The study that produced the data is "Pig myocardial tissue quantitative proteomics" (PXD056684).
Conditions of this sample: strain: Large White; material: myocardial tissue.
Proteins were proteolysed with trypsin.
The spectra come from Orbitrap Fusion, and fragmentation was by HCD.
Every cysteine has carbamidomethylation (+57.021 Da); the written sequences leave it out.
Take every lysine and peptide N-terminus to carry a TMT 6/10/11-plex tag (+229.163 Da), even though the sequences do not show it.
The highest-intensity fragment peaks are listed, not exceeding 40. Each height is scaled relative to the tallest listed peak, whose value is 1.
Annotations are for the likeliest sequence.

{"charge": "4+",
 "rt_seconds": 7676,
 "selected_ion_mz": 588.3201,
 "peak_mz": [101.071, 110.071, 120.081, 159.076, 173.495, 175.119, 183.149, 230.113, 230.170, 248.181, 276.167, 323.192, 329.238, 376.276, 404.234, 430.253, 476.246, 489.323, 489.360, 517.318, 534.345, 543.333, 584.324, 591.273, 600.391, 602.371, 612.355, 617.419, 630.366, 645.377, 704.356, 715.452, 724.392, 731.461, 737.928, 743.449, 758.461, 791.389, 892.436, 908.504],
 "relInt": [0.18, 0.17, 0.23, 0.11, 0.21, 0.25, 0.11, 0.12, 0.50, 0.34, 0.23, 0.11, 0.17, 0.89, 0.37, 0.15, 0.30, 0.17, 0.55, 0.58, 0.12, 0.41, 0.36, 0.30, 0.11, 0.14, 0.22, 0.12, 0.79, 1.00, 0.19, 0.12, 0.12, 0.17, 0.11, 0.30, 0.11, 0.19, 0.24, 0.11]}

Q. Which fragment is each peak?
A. y1 = 376.276 | y2 = 489.360 | y3 = 617.419 | y4 = 731.461 | b2 = 404.234 | b3 = 517.318 | b4 = 645.377 | b5 = 758.461 | y3-NH3 = 600.391 | a3 = 489.323 | int(TGA) = 230.113 | imm. Q = 101.071 | intact tag = 230.170

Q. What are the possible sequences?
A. SSIQITGALEDQM[+15.9949]NQLK
P(correct): 99%

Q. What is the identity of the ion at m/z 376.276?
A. The ion y1 gives the peak at m/z 376.276; it corresponds to the last residue (K), charge 1+.

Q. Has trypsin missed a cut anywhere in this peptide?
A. No.

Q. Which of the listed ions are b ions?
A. b2, b3, b4 and b5.

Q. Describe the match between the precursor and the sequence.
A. The expected m/z is 588.3227, making the error -4.4 ppm.